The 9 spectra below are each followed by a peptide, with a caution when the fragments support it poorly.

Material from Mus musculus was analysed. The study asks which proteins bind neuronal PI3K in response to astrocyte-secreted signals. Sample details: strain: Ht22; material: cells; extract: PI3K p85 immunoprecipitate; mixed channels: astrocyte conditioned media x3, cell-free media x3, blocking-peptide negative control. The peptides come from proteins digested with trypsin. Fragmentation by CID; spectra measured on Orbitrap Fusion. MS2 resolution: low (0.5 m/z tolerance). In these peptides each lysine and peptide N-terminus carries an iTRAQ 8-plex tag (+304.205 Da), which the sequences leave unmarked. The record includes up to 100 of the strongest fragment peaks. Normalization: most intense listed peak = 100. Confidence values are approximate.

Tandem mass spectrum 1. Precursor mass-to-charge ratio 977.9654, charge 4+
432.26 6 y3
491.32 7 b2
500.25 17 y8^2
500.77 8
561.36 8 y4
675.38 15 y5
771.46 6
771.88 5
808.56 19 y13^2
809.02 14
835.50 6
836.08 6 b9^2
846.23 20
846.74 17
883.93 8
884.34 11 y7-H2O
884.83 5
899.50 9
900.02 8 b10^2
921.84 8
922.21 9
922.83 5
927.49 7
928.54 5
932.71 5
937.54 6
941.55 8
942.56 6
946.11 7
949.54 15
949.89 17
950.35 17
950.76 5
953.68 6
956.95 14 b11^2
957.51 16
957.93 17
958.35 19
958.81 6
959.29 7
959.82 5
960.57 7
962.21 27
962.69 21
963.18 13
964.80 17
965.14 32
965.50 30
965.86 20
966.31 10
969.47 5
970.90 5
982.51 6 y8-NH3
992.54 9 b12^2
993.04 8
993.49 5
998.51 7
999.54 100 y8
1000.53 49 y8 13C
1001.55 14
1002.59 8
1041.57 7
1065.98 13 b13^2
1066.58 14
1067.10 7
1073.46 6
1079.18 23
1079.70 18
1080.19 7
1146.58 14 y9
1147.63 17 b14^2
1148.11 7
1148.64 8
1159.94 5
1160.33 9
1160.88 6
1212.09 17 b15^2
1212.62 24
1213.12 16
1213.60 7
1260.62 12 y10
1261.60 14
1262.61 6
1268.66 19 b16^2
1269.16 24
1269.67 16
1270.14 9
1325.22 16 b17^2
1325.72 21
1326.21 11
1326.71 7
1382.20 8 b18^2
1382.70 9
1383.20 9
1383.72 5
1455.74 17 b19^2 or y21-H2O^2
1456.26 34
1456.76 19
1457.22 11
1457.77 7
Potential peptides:
- ADNNFN[+0.9840]KEQQNAFYEILNM[+15.9949]PNLNEEQR (confidence 25%)
- ADNN[+0.9840]FNKEQQNAFYEILNM[+15.9949]PNLNEEQR (confidence 25%)
- ADN[+0.9840]NFNKEQQNAFYEILNM[+15.9949]PNLNEEQR (confidence 20%)
- ADNNFNKEQQN[+0.9840]AFYEILNM[+15.9949]PNLNEEQR (confidence 15%)
The doubt is over which residue is modified.

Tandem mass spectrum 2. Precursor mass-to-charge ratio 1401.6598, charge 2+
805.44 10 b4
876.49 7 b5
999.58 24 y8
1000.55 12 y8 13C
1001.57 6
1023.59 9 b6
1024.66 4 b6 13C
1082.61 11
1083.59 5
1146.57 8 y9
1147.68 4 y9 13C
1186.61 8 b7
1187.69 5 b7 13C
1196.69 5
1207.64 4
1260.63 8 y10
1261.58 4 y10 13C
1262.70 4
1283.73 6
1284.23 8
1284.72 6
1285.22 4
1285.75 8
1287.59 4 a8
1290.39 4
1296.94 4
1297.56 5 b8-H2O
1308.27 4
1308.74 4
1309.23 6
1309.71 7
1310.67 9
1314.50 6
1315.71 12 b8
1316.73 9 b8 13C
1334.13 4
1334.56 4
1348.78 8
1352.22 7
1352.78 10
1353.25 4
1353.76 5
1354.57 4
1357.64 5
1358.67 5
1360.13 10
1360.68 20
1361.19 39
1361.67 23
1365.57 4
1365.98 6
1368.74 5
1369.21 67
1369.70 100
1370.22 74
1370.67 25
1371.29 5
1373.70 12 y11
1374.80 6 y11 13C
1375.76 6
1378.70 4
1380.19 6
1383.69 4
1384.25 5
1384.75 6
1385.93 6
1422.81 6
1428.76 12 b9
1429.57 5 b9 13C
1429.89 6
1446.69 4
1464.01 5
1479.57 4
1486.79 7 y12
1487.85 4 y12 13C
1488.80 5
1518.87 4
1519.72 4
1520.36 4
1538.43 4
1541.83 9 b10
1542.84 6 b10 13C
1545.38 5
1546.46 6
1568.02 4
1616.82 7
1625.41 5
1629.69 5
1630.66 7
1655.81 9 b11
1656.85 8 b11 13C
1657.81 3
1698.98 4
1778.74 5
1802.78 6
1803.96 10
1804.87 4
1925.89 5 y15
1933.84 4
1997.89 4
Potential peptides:
- EQQN[+0.9840]AFYEILNM[+15.9949]PNLNEEQR with an M+1 precursor (confidence 35%)
- EQQN[+0.9840]AFYEILN[+0.9840]M[+15.9949]PNLNEEQR (confidence 20%)
- EQ[+0.9840]QNAFYEILN[+0.9840]M[+15.9949]PNLNEEQR (confidence 10%)
- EQQ[+0.9840]NAFYEILN[+0.9840]M[+15.9949]PNLNEEQR (confidence 10%)

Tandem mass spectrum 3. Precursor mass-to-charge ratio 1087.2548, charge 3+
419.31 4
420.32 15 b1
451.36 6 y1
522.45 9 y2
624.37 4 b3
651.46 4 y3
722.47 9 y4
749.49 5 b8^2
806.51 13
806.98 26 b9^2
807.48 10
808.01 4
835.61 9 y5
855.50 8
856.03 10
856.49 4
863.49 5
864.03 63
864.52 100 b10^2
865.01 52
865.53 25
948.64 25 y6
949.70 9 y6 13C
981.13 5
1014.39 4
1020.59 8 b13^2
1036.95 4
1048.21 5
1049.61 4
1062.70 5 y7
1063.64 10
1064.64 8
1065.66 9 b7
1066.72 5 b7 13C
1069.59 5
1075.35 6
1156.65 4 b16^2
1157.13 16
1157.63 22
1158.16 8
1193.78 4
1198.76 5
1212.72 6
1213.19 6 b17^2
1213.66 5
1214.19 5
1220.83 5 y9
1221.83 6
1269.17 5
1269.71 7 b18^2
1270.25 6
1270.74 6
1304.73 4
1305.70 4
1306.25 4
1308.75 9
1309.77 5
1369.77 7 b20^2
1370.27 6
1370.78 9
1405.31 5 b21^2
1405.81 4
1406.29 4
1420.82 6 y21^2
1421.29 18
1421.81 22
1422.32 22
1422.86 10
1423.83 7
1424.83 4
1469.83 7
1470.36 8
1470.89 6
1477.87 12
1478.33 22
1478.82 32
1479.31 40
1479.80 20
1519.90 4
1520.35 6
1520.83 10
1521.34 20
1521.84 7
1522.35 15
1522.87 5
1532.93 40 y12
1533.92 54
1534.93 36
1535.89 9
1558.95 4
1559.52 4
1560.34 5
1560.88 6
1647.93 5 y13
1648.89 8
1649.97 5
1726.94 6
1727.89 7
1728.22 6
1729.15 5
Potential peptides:
- N[+0.9840]GFIQSLKDDPSQSANLLAEAK (confidence 55%)
- NGFIQSLKDDPSQ[+0.9840]SANLLAEAK (confidence 20%)
- NGFIQ[+0.9840]SLKDDPSQSANLLAEAK (confidence 15%)
- NGFIQSLKDDPSQSAN[+0.9840]LLAEAK (confidence 5%)
The doubt is over which residue is modified.
Protein match: Immunoglobulin G-binding protein A (spa, P38507)

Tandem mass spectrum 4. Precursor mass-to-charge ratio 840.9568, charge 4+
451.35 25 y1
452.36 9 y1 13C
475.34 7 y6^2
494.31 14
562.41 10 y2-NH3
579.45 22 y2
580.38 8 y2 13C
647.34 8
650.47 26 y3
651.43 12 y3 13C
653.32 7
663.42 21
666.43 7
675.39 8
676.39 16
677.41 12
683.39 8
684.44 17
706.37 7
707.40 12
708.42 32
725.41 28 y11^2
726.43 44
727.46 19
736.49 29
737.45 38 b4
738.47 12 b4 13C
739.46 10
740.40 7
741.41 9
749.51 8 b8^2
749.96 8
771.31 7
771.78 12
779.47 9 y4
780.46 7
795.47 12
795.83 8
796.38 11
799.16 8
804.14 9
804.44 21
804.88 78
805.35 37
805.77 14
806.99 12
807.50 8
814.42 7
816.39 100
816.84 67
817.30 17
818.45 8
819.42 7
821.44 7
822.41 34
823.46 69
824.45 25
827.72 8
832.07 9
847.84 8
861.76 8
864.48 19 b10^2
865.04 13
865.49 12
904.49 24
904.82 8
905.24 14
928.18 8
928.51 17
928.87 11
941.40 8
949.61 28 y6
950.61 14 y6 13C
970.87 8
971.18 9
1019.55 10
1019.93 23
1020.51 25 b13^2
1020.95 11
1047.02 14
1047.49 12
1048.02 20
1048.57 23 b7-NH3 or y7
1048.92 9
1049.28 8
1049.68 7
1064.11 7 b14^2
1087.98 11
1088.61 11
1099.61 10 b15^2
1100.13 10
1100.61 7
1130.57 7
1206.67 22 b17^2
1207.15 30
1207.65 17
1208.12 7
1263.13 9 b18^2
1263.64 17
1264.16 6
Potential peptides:
- N[+0.9840]GFIQSLKDDPSQSAN[+0.9840]VLGEAQK (confidence 75%)
- N[+0.9840]GFIQSLKDDPSQ[+0.9840]SANVLGEAQK (confidence 10%)
- NGFIQ[+0.9840]SLKDDPSQSAN[+0.9840]VLGEAQK (confidence 5%)
The doubt is over which residue is modified.
Protein match: Immunoglobulin G-binding protein A (spa, P38507)
Location: 62-84

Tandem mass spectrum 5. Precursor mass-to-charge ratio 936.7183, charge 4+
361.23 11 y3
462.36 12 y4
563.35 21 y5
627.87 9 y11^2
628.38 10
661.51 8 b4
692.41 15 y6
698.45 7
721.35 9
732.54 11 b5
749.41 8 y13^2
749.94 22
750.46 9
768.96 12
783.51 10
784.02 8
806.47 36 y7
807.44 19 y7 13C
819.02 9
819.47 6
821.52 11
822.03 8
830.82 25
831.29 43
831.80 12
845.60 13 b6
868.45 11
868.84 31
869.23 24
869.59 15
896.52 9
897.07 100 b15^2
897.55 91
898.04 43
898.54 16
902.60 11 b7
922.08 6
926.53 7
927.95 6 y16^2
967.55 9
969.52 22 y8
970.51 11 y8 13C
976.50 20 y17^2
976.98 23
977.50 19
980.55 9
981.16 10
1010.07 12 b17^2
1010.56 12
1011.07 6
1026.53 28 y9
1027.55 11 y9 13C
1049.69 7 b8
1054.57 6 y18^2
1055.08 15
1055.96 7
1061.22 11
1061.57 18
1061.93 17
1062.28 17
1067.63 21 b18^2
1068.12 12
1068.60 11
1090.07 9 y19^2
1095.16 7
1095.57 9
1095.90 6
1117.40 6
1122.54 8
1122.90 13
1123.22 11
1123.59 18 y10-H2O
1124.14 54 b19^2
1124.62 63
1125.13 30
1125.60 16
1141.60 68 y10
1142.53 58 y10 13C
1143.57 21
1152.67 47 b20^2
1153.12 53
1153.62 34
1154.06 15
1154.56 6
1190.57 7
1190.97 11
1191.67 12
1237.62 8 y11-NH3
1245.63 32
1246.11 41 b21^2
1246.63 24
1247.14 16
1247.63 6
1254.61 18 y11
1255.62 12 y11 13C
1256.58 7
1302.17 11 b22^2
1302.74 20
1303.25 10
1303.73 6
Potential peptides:
- GSLVALGFSDGQEARPEDIGWLN[+0.9840]GYNETTGER (confidence 80%)
- GSLVALGFSDGQEARPEDIGWLNGYN[+0.9840]ETTGER (confidence 10%)
Protein match: Phosphatidylinositol 3-kinase regulatory subunit alpha (Pik3r1, P26450)
Location: 35-66

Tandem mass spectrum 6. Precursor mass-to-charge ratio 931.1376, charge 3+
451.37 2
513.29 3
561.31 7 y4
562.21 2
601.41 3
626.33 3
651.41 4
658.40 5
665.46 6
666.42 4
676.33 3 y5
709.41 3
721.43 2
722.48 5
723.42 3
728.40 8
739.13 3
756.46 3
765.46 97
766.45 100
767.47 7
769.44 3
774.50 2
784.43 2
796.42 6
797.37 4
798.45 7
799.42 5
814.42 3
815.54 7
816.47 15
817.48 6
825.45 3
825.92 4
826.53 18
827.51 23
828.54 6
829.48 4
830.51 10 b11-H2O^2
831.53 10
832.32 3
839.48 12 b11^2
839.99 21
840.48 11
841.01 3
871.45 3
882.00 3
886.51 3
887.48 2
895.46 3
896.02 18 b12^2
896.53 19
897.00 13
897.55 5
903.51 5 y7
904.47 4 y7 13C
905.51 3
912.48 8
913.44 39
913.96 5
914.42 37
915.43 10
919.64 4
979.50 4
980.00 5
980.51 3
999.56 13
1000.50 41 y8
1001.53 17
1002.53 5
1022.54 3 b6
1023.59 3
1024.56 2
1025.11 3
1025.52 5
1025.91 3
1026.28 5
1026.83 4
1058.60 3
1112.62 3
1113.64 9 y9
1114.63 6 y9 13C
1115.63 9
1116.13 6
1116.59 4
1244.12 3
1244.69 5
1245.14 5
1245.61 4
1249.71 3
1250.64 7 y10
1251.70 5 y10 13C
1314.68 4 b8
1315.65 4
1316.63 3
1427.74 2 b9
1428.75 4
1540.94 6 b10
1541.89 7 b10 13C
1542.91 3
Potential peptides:
- EQQNAFYEILHLPNLN[+0.9840]EEQR with an M+1 precursor (confidence 45%)
- EQQN[+0.9840]AFYEILHLPNLN[+0.9840]EEQR (confidence 15%)
- EQQ[+0.9840]NAFYEILHLPNLN[+0.9840]EEQR (confidence 15%)

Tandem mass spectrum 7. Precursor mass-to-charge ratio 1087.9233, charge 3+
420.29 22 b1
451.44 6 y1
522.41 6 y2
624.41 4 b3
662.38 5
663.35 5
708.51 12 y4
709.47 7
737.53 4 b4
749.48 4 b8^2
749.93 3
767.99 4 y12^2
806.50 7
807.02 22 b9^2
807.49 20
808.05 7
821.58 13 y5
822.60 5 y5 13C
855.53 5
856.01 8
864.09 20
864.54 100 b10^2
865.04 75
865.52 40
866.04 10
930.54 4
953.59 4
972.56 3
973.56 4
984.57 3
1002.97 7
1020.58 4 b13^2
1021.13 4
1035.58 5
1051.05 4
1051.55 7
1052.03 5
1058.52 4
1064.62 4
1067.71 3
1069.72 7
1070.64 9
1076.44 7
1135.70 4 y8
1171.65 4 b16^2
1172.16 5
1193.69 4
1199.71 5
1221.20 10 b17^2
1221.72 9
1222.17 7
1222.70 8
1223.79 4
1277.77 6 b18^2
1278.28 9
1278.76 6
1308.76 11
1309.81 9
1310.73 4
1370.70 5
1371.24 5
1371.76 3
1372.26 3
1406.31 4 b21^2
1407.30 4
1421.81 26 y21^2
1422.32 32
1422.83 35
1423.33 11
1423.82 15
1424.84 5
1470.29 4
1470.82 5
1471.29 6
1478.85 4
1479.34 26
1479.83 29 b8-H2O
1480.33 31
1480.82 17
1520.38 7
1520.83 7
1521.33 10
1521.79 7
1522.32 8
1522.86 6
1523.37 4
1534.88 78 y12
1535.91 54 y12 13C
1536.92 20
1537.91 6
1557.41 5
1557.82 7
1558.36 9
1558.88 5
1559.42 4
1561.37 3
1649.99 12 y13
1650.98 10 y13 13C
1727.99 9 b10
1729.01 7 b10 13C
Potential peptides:
- N[+0.9840]GFIQSLKDDPSQSTNVLGEAK (confidence 95%)
Modifications: deamidation on N1
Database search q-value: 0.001
Protein match: Immunoglobulin G-binding protein A (spa, P38507)
Location: 123-144

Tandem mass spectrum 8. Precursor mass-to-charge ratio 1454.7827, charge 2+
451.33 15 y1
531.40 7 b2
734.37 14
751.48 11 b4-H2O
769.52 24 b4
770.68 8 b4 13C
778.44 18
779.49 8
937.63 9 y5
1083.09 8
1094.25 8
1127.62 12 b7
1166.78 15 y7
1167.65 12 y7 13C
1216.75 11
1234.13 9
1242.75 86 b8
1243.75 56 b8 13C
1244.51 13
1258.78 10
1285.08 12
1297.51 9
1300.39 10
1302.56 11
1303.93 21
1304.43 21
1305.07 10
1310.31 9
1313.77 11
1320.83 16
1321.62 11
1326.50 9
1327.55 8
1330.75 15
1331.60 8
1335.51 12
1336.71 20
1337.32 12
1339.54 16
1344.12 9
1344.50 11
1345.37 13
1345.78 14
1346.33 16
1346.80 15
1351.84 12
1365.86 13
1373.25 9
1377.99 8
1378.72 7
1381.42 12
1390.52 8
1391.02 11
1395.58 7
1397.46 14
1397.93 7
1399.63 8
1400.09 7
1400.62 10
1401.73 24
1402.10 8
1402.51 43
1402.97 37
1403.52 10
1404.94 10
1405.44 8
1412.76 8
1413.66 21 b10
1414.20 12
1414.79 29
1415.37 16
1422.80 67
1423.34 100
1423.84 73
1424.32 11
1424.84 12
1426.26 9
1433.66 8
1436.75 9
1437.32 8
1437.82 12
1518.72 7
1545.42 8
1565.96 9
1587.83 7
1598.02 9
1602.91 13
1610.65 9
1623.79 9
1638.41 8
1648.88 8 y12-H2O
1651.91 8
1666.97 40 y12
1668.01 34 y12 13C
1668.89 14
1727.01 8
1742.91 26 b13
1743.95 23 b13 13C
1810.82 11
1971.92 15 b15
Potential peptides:
- IITHPNFN[+0.9840]GNTLDNDIM[+15.9949]LIK (confidence 85%)
Modifications: deamidation on N8 and oxidation on M17
Protein match: Trypsin (P00761)
Location: 78-97

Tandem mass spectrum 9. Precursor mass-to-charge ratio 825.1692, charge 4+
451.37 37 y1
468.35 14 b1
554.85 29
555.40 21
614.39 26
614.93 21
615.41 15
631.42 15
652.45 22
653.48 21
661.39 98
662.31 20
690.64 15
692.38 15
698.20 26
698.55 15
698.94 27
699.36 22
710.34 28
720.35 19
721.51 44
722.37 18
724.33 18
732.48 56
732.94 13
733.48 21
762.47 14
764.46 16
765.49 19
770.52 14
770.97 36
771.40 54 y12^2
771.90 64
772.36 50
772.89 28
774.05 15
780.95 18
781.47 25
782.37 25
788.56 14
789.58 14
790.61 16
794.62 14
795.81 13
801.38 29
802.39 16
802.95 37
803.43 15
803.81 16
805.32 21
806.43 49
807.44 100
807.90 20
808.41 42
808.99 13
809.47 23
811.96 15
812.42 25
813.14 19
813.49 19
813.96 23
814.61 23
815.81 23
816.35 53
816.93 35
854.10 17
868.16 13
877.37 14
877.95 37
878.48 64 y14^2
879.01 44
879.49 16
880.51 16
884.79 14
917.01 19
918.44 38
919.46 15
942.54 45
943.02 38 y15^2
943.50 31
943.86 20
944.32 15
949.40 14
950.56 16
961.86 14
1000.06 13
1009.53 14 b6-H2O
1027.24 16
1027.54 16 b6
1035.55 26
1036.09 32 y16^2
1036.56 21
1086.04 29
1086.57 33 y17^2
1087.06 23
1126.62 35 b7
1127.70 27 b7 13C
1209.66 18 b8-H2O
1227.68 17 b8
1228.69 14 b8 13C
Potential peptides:
- YFPDVTVTWEVDGTTQTTGIEN[+0.9840]SK (confidence 55%)
- YFPDVTVTWEVDGTTQ[+0.9840]TTGIENSK (confidence 25%)
- YFPDVTVTWEVDGTTQTTGIENSK with an M+1 precursor (confidence 10%)